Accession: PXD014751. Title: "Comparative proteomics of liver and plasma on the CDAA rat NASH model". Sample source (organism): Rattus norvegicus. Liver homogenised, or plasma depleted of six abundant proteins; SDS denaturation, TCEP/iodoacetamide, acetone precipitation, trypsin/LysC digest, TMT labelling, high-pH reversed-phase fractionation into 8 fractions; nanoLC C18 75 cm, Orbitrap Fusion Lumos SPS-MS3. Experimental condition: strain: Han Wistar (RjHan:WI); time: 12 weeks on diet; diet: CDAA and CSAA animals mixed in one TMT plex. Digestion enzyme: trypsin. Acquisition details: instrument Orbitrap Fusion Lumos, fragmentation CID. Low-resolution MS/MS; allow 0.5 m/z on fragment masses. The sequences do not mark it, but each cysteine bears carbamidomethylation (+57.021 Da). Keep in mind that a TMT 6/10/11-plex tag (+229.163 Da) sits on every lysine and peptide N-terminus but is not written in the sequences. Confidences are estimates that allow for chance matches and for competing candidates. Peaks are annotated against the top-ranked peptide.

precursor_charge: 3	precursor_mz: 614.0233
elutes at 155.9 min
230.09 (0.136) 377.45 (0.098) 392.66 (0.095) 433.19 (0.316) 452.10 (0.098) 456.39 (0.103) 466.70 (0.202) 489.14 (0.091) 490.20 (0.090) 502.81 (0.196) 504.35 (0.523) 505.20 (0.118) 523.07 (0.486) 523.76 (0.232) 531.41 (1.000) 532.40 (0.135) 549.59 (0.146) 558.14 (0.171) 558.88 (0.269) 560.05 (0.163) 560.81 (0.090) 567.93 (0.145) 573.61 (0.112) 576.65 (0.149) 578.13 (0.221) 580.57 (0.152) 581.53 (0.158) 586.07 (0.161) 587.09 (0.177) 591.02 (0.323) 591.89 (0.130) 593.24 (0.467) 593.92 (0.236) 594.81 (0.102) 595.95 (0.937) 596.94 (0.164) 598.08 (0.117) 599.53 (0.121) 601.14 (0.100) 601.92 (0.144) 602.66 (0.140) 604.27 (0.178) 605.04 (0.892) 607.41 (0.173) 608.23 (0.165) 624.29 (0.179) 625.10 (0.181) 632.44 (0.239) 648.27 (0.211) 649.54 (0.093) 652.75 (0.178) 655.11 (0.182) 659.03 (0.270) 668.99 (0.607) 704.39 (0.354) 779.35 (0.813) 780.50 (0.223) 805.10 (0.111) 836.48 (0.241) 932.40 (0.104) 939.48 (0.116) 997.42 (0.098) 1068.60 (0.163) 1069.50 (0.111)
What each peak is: 433.19: y2, 504.35: y3, 632.44: y4, 836.48: y6, 624.29: y9++, 456.39: b2, 593.24: b3, 502.81: b6++, 605.04: b8++, 668.99: b9++, 704.39: b10++, 595.95: b8-H2O++, 531.41: y8++ or b7++, 779.35: y5 or b4, 505.20: y3 iso1
Putative peptide: LIHWPQGFQAGK (99%)
Modified residues: only the fixed ones | Formula: C82[13C]8H136N20[15N]2O19 | Theoretical neutral mass: 1839.0561 Da | Precursor mass error: -4.4 ppm | Observed mass: 1839.048 Da | Cleavage: one end was not made by the enzyme | Order not shown by the fragments: L1-I2, W4-Q6, G7-F8, G11-K12